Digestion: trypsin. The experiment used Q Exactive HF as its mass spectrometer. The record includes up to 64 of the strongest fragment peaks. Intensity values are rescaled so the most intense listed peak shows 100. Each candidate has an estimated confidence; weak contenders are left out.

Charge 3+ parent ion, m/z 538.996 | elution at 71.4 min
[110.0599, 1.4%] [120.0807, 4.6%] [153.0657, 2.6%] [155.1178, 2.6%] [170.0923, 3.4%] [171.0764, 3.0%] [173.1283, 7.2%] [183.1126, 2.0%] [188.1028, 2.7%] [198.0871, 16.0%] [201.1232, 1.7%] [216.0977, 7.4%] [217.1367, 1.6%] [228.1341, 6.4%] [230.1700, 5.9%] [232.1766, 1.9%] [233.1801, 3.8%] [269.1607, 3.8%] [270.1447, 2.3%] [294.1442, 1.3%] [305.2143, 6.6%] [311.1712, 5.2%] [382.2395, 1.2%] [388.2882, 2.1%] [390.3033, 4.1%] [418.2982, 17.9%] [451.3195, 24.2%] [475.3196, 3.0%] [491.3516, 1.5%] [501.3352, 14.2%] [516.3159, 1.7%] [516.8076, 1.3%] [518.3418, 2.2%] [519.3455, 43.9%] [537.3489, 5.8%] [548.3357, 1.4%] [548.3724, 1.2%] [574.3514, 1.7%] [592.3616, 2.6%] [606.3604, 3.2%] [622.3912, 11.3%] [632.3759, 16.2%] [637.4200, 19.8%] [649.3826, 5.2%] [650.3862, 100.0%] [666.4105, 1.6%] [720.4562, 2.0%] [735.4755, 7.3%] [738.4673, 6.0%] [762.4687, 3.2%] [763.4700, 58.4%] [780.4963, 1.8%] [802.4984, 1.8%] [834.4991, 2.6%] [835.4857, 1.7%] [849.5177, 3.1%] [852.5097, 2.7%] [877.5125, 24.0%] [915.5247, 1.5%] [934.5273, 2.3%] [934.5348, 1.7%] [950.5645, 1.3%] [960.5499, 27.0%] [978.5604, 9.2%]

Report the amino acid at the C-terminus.
Lysine, written K.

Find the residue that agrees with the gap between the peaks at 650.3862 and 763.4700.
The spacing comes out at 113.0838. That corresponds to leucine or isoleucine (L/I), residue mass 113.0841.

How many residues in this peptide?
9 amino acid residues.

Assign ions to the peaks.
* 650.3862 = b_3
* 763.4700 = b_4
* 519.3455 = b_2
* 960.5499 = b_6-H2O
* 451.3195 = y_1
* 877.5125 = b_5
* 637.4200 = y_3
* 418.2982 = b_1
* 632.3759 = b_3-H2O
* 198.0871 = int. NT-H2O
* 501.3352 = b_2-H2O
* 622.3912 = a_3
* 978.5604 = b_6
* 216.0977 = int. NT
* 735.4755 = a_4
* 173.1283 = int. TV-CO
* 305.2143 = tag ion
* 228.1341 = int. LN
* 738.4673 = y_4
* 390.3033 = a_1
* 849.5177 = a_5
* 852.5097 = y_5
* 188.1028 = int. NT-CO
* 834.4991 = y_5-H2O
* 183.1126 = int. TV-H2O
* 720.4562 = y_4-H2O
* 835.4857 = y_5-NH3
* 201.1232 = int. TV
* 491.3516 = a_2
* 950.5645 = a_6

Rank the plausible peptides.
{"(tmtpro)-LTMLNTVSK(tmtpro)": "99%"}